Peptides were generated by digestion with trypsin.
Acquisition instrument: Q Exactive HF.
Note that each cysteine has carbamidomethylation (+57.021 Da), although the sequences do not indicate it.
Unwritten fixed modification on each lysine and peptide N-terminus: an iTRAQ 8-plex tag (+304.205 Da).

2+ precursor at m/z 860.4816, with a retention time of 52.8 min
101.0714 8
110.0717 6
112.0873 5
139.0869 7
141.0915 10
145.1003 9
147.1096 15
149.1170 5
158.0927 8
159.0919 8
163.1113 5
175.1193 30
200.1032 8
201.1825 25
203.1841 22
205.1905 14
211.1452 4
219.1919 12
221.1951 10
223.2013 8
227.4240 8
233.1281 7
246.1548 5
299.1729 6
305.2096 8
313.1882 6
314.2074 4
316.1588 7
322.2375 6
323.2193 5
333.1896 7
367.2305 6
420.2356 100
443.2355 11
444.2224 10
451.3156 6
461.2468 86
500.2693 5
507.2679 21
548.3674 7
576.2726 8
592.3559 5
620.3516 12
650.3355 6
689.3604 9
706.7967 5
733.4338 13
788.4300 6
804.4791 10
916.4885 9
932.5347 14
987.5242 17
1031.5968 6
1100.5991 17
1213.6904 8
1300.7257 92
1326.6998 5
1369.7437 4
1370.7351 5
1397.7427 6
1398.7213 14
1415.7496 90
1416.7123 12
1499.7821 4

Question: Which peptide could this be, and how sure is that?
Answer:
#1 N[Deamidated]SILAQVLDQSAR | almost certain

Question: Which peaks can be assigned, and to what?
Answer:
175.1193 y1
246.1548 y2
333.1896 y3
461.2468 y4
576.2726 y5
689.3604 y6
788.4300 y7
916.4885 y8
987.5242 y9
1100.5991 y10
1213.6904 y11
1300.7257 y12
420.2356 b1
507.2679 b2
620.3516 b3
733.4338 b4
804.4791 b5
932.5347 b6
1031.5968 b7
158.0927 y1-NH3
316.1588 y3-NH3
443.2355 y4-H2O
444.2224 y4-NH3
1369.7437 b10-H2O
1370.7351 b10-NH3
592.3559 a3
200.1032 internal AQ
299.1729 internal AQV
313.1882 internal LAQ
314.2074 internal SIL
101.0714 immonium Q
112.0873 immonium R-NH3

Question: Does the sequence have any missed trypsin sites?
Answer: No, none.

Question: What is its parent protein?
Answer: Programmed cell death protein 5 (PDCD5, A0A452DSU1), residues 41 to 53 (not unique: other genes encoding it, 3).